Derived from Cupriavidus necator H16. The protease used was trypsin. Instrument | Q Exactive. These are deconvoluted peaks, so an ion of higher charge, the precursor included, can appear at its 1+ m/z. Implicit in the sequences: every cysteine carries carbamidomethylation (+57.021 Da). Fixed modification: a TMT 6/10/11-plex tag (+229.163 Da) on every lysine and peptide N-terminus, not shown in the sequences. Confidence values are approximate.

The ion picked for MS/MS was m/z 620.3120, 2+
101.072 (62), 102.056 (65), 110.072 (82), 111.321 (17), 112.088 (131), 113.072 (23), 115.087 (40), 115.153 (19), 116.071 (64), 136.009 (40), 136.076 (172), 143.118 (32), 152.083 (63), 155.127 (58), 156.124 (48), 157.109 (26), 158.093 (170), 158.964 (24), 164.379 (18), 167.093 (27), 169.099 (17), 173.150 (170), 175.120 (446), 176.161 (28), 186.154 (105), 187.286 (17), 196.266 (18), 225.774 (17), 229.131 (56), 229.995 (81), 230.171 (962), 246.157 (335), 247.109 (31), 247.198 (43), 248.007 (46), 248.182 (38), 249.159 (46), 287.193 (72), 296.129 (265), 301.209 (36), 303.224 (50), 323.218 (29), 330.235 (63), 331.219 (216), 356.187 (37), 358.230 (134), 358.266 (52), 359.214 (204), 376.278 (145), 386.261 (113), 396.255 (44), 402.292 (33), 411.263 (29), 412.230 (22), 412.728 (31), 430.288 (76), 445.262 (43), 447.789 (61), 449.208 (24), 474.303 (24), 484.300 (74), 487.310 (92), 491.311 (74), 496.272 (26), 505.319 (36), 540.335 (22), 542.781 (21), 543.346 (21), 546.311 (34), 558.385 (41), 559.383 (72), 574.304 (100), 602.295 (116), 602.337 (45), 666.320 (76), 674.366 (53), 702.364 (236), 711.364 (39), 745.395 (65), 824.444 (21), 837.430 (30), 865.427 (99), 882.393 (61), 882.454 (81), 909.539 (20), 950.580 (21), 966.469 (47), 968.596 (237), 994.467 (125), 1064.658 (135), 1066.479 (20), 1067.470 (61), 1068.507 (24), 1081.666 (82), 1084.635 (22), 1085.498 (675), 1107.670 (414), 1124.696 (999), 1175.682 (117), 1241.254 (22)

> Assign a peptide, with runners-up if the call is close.
  QSEQYEAR (prob. 99%)

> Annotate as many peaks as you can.
m/z 101.07: immonium Q
m/z 102.06: immonium E
m/z 112.09: immonium R-17
m/z 136.08: immonium Y
m/z 157.11: y1-18
m/z 158.09: y1-17
m/z 175.12: y1
m/z 229.13: y2-17
m/z 230.17: tag ion
m/z 246.16: y2
m/z 330.24: a1
m/z 358.23: b1
m/z 445.26: b2
m/z 546.31: a3
m/z 574.30: b3
m/z 666.32: y5
m/z 674.37: a4
m/z 702.36: b4
m/z 837.43: a5
m/z 865.43: b5
m/z 882.39: y7
m/z 966.47: a6
m/z 994.47: b6

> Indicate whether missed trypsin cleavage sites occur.
Missed sites: 0.